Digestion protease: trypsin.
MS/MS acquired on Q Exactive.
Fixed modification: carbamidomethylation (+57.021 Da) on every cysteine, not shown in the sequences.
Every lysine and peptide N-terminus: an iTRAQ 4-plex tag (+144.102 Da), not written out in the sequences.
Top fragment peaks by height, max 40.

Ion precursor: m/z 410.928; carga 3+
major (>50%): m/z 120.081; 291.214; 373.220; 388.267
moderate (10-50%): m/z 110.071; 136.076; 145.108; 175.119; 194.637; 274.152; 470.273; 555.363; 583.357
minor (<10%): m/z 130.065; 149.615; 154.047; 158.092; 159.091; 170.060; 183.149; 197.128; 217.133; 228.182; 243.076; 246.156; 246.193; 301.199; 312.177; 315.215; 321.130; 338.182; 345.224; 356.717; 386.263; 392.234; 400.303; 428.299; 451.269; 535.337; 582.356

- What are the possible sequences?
  1. EVPLIFPK | 0.99

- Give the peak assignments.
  [(291.214, "y1+"), (388.267, "y2+"), (194.637, "y2++"), (535.337, "y3+"), (274.152, "b1+"), (373.220, "b2+"), (470.273, "b3+"), (583.357, "b4+"), (246.156, "a1+"), (345.224, "a2+"), (555.363, "a4+"), (197.128, "internal VP"), (120.081, "immonium F"), (145.108, "tag ion")]

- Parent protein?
  Acyl-coenzyme A thioesterase 9, mitochondrial (Acot9, Q9R0X4), residues 400 to 407 (not unique: other genes encoding it, 1).

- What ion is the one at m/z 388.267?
  For m/z 388.267, the assignment is y2+: the last 2 residues (PK), charge 1+.